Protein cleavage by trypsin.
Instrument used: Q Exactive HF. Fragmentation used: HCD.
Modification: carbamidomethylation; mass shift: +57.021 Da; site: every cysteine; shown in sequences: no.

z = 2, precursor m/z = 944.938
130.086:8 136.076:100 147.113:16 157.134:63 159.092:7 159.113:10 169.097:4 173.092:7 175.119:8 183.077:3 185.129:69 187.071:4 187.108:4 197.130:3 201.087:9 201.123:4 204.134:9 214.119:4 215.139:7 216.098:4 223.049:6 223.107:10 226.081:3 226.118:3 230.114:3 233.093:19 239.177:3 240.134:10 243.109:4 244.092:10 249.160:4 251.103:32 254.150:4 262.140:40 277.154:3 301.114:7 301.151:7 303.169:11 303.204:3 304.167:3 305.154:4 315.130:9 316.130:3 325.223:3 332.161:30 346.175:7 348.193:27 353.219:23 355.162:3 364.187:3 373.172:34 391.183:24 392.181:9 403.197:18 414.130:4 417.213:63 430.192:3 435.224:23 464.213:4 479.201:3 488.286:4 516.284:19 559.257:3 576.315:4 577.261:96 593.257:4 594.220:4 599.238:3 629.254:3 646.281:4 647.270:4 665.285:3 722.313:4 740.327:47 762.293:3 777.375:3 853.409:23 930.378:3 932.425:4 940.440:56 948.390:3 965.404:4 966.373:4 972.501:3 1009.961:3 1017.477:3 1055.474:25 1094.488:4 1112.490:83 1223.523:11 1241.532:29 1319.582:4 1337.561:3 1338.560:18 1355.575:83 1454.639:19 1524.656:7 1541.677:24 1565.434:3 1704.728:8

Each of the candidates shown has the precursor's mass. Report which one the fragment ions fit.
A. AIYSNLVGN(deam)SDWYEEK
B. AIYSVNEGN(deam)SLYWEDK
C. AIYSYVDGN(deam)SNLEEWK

It is B, AIYSVNEGN(deam)SLYWEDK. Compare the matched b and y ions: 7 for A, 18 for B and 8 for C.

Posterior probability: 0.99
Interpreted peaks: y1 147.113; y2 262.140; y3 391.183; y4 577.261; y5 740.327; y6 853.409; y7 940.440; y8 1055.474; y9 1112.490; y10 1241.532; y11 1355.575; y12 1454.639; y13 1541.677; y14 1704.728; b2 185.129; b3 348.193; b4 435.224; b7 777.375; y1-NH3 130.086; y3-H2O 373.172; y4-H2O 559.257; y5-H2O 722.313; y9-H2O 1094.488; y10-H2O 1223.523; y11-H2O 1337.561; y11-NH3 1338.560; y13-NH3 1524.656; b4-H2O 417.213; b5-H2O 516.284; a2 157.134; internal SV-CO 159.113; internal SV-H2O 169.097; internal EG 187.071; internal SV 187.108; internal SL 201.123; internal VN 214.119; internal NE-CO 216.098; internal YS-CO 223.107; internal NE-H2O 226.081; internal YS-H2O 233.093; internal NE 244.092; internal IY-CO 249.160; internal YS 251.103; internal IY 277.154; internal NEG 301.114; internal SVN 301.151; internal WE 316.130; internal IYS-H2O 346.175; internal IYS 364.187; internal SVNE 430.192; internal YSVN 464.213; internal YWED 594.220; Imm-Y 136.076; Imm-W 159.092